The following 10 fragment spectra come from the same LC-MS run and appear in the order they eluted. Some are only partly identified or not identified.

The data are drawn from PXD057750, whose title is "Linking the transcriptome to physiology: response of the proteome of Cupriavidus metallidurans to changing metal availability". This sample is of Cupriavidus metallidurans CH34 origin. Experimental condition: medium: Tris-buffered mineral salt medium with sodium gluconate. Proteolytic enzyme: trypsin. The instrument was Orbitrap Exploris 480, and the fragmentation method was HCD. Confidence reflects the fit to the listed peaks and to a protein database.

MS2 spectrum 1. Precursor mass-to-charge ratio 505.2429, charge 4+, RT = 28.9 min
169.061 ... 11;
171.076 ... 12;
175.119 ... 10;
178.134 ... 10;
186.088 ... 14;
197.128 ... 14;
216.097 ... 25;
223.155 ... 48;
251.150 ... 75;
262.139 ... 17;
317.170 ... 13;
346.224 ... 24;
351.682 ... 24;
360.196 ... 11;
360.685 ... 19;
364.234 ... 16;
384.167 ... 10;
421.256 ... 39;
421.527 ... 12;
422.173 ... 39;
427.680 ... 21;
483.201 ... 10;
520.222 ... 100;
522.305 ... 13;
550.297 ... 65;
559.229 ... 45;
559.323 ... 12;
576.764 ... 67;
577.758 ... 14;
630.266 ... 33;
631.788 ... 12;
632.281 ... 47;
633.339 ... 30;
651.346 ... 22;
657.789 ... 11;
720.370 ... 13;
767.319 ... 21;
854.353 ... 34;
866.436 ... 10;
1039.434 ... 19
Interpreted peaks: 262.139 y2 +DK, 422.173 y3 +C(cam), 559.229 y4 +H, 630.266 y5 +A, 767.319 y6 +H, 384.167 y6++, 854.353 y7 +S, 427.680 y7++, 1039.434 y9 +GQ, 520.222 y9++, 576.764 y10++ +L, 251.150 b2 +HL, 364.234 b3 +L, 421.256 b4 +G, 550.297 b5 +E, 651.346 b6 +T, 866.436 b8 +SQ, 483.201 y8-NH3++, 631.788 y11-H2O++, 632.281 y11-NH3++, 346.224 b3-H2O, 633.339 b6-H2O, 317.170 b6-H2O++, 720.370 b7-H2O, 360.685 b7-H2O++, 223.155 a2, 522.305 a5, 186.088 GQ internal, 216.097 SQ internal
Best hit: HLLGETSQLGQSHAHC(cam)DK (prob. 99%)
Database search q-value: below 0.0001

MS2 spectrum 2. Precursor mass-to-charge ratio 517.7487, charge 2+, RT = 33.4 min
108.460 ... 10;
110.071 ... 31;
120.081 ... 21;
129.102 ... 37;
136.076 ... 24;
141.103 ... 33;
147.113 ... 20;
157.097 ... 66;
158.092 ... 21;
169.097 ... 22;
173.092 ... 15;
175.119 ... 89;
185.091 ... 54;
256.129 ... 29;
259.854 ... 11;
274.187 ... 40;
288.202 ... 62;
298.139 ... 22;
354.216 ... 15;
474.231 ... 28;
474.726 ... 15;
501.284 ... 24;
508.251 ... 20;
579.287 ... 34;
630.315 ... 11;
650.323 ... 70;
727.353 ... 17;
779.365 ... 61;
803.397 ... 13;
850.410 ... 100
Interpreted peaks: 175.119 y1 +R, 508.251 y4 +FGE, 579.287 y5 +A, 650.323 y6 +A, 779.365 y7 +E, 850.410 y8 +A, 474.231 y9++ +P, 185.091 b2 +SP, 256.129 b3 +A, 158.092 y1-NH3, 157.097 a2, 141.103 PA-CO internal, 169.097 PA internal, 298.139 PAE internal, 120.081 Imm-F
Best hit: SPAEAAFGER (prob. 99%)
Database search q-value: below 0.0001

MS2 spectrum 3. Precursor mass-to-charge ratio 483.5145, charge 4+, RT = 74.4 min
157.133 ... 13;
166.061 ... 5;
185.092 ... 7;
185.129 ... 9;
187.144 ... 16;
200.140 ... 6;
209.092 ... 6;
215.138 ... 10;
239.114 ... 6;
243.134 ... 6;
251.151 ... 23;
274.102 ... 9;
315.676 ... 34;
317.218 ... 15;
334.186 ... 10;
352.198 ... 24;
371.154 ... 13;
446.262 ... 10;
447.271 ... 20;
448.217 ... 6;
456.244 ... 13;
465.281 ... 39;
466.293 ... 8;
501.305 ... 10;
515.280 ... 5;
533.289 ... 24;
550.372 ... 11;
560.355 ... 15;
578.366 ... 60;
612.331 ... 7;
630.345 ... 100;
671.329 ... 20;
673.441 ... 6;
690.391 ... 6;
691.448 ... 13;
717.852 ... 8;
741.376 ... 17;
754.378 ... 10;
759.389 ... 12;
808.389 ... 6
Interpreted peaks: 671.329 y6, 808.389 y7 +H, 717.852 y13++, 185.129 b2 +LA, 447.271 b9++, 157.133 a2
Best hit: LALAKPDAIVMHPGPMNR (prob. 90%)
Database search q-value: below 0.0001

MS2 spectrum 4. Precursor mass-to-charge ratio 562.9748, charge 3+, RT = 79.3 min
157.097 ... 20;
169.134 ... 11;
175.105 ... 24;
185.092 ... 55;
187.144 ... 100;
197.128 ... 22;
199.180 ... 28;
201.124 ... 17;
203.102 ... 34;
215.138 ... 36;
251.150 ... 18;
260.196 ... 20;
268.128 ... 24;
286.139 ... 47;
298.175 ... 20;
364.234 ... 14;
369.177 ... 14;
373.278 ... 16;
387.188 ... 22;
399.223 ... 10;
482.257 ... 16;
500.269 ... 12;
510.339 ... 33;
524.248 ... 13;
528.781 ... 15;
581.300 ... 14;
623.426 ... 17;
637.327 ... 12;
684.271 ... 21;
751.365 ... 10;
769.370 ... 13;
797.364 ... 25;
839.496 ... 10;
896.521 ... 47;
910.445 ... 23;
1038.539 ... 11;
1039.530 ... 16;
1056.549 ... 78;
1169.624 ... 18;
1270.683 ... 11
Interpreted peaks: 260.196 y2 +LK, 373.278 y3 +I, 187.144 y3++, 510.339 y4 +H, 623.426 y5 +I, 839.496 y7 +TD, 896.521 y8 +G, 1056.549 y9 +C(cam), 528.781 y9++, 1169.624 y10 +I, 1270.683 y11 +T, 215.138 b2 +IT, 1038.539 y9-H2O, 1039.530 y9-NH3, 197.128 b2-H2O, 298.175 b3-H2O, 399.223 b4-H2O, 500.269 b5-H2O, 185.092 TT-H2O internal, 203.102 TT internal, 251.150 IH internal, 364.234 IHI internal, 387.188 GTDI internal
Best hit: ITTTTIC(cam)GTDIHILK (prob. 99%)
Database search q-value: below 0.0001

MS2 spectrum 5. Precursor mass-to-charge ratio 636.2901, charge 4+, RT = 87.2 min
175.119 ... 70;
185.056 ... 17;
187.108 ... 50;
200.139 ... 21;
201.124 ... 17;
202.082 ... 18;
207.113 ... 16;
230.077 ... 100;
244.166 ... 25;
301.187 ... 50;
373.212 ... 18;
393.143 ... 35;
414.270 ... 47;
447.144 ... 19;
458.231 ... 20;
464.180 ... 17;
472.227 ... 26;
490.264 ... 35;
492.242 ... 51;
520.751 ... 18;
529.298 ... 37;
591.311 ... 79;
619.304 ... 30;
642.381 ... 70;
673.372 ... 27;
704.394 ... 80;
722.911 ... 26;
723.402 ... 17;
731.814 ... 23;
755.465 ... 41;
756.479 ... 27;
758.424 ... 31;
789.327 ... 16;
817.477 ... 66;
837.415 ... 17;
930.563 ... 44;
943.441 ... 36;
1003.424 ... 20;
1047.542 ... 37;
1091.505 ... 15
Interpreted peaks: 175.119 y1 +R, 490.264 y4 +SID, 619.304 y5 +E, 201.124 b2 +SL, 731.814 b13-H2O++
Best hit: SLSVEHAWHGC(cam)ESISGWESIDR (prob. 60%)
Likely co-fragmented peptide: DNYAVGDDKLLIVTTDR, charge 3, m/z 636.66; its peaks: 230.077 b2, 393.143 b3, 464.180 b4, 492.242 y4, 591.311 y5, 704.394 y6, 817.477 y7, 930.563 y8, 1091.505 b10

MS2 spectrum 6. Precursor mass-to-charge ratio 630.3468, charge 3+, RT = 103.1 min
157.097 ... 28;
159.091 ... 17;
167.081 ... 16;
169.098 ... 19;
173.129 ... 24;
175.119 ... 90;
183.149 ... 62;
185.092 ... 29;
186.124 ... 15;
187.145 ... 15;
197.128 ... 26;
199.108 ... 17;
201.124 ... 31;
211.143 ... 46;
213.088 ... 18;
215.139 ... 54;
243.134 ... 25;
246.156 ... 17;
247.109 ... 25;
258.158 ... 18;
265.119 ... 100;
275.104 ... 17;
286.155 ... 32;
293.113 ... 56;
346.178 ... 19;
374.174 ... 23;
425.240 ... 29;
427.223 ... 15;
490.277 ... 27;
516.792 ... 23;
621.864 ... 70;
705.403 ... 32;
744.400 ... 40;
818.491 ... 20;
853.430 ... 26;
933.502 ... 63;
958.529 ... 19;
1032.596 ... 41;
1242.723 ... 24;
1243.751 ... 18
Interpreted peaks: 175.119 y1 +R, 490.277 y4 +PAF, 705.403 y6 +SK, 818.491 y7 +L, 933.502 y8 +D, 1032.596 y9 +V, 516.792 y9++, 1242.723 y11 +PL, 621.864 y11++, 293.113 b2 +EY, 275.104 b2-H2O, 374.174 b3-H2O, 265.119 a2, 157.097 PS-CO internal, 167.081 PS-H2O internal, 169.098 AP internal, 173.129 LS-CO internal, 183.149 PL-CO internal, 185.092 PS internal, 201.124 LS internal, 211.143 PL internal, 425.240 PLVD internal
Best hit: EYVAPSPLVDLSKPAFR (prob. 99%)
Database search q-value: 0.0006

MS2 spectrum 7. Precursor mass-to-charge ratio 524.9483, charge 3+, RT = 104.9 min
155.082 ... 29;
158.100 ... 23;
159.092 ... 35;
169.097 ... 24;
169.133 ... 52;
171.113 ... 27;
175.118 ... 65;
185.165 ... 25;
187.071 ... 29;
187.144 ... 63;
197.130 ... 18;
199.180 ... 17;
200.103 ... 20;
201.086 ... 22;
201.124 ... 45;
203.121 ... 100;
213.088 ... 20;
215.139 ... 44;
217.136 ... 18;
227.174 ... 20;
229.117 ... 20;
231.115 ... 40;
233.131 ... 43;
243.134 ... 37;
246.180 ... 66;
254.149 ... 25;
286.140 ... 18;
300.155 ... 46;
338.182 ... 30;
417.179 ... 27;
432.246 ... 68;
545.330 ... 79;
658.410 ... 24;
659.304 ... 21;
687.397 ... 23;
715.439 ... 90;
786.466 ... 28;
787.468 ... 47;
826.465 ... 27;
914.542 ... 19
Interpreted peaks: 246.180 y2 +VK, 432.246 y4 +GE, 545.330 y5 +L, 658.410 y6 +L, 715.439 y7 +G, 914.542 y9 +AQ, 231.115 b2 +MV, 417.179 b4 +AD, 659.304 b6 +LE, 826.465 y8-NH3, 203.121 a2, 286.140 VAD internal, 300.155 ADL internal
Best hit: MVADLEAQGLLGEVK (prob. 99%)
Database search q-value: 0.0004

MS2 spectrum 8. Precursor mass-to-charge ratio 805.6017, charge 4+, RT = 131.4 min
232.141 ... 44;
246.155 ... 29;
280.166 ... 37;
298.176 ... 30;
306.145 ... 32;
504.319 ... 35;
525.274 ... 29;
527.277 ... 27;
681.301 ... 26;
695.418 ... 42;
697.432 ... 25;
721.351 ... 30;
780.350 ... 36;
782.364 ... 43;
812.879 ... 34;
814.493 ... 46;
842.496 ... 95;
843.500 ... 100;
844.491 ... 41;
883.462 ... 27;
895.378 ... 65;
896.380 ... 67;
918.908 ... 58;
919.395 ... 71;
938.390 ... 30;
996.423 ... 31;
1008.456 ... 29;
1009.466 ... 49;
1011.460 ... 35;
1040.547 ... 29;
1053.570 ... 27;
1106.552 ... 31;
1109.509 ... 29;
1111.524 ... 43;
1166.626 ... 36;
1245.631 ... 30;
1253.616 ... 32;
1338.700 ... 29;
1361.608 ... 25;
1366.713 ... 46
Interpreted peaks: 232.141 y2 +GR, 938.390 y8, 812.879 y14++, 918.908 y16++ +PD, 1011.460 y18++ +GQ, 306.145 b3 +TGF, 996.423 b9
Best hit: TGFAEMVMEMAGQPDAEVLHHSC(cam)C(cam)ALDGR (prob. 90%)
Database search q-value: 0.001

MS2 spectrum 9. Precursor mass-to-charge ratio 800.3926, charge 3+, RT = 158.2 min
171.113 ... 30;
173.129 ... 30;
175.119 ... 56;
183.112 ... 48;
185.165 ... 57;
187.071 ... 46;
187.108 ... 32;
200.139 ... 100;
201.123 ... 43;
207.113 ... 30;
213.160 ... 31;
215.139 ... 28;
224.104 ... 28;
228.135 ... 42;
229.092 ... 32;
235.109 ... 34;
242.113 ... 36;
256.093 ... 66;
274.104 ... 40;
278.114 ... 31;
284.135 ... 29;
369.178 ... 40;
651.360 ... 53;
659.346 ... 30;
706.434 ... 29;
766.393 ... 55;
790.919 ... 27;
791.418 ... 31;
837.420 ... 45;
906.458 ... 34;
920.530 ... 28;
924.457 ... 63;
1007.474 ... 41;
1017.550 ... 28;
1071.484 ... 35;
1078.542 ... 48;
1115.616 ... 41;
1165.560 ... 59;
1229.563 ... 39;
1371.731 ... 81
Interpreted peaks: 175.119 y1 +R, 651.360 y5, 766.393 y6 +D, 837.420 y7 +A, 924.457 y8 +S, 1071.484 y9 +M(ox), 1229.563 y11 +SA, 187.071 b2 +GE, 274.104 b3 +S, 906.458 y8-H2O, 1165.560 y11-CH4SO, 256.093 b3-H2O, 369.178 b4-H2O
Best hit: GESLLDTINNLSAM(ox)SADMFVVR (prob. 90%)
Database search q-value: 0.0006

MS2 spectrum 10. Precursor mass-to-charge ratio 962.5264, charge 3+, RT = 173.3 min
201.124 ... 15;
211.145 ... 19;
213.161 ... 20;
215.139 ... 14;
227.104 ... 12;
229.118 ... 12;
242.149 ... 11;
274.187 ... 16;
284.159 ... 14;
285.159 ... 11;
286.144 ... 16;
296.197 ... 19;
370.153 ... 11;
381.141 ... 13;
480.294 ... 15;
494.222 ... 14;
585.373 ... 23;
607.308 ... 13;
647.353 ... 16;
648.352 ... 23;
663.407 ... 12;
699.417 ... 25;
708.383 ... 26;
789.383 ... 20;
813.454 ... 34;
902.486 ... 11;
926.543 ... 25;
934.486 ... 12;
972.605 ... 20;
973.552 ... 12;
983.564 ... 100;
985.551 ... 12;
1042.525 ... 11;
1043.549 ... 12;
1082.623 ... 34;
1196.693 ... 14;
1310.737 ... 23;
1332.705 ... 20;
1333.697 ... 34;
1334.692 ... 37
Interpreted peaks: 274.187 y2 +VR, 585.373 y5 +PIT, 699.417 y6 +N, 813.454 y7 +N, 926.543 y8 +L, 983.564 y9 +G, 1082.623 y10 +V, 1310.737 y12 +DL, 213.161 b2 +LV, 789.383 b7, 647.353 y12-NH3++, 1042.525 b10-H2O, 201.124 SL internal, 211.145 PI internal, 215.139 LT internal, 229.118 ID internal, 285.159 GLN internal
Best hit: LVFDQDALASLTSTIDLVGLNNPITVR (prob. 90%)
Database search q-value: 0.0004